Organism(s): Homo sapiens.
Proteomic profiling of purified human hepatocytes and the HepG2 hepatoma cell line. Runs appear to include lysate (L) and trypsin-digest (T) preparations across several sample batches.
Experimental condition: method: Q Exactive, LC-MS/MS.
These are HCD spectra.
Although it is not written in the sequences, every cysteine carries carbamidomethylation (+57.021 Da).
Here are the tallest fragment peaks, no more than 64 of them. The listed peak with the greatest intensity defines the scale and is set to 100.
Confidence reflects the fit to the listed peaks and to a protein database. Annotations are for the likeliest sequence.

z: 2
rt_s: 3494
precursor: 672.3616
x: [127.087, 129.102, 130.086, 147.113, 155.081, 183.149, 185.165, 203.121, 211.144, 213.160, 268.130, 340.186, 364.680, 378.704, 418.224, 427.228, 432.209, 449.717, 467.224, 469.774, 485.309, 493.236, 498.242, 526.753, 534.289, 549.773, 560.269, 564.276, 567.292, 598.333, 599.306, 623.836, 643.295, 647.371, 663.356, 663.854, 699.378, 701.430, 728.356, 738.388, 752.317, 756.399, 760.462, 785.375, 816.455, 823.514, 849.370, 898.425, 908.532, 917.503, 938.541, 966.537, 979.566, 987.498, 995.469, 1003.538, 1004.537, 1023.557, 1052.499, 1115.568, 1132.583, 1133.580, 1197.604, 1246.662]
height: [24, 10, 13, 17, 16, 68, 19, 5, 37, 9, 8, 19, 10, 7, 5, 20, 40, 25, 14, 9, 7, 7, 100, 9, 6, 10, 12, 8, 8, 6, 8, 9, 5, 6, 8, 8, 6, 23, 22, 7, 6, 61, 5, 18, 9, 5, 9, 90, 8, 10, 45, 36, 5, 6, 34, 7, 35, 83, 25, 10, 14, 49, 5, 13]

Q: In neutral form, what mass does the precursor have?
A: 1342.709 Da, the result of (m/z minus 1.00728) times 2.

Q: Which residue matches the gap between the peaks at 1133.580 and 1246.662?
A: Gap of 113.082 observed, consistent with residue mass 113.084 for leucine or isoleucine (L/I).

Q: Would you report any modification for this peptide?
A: None.

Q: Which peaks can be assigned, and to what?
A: 147.113 -> y1 +K, 701.430 -> y6, 816.455 -> y7 +D, 917.503 -> y8 +T, 1004.537 -> y9 +S, 1133.580 -> y10 +E, 567.292 -> y10²⁺, 1246.662 -> y11 +L, 623.836 -> y11²⁺, 211.144 -> b2 +PL, 340.186 -> b3 +E, 643.295 -> b6 +STD, 493.236 -> b9²⁺ +GER, 549.773 -> b10²⁺ +L, 1197.604 -> b11 +V, 599.306 -> b11²⁺, 129.102 -> y1-H2O, 130.086 -> y1-NH3, 1115.568 -> y10-H2O, 183.149 -> a2, 663.356 -> precursor-H2O²⁺, 663.854 -> precursor-NH3²⁺

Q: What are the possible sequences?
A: PLESTDGERLVK
Confidence: confident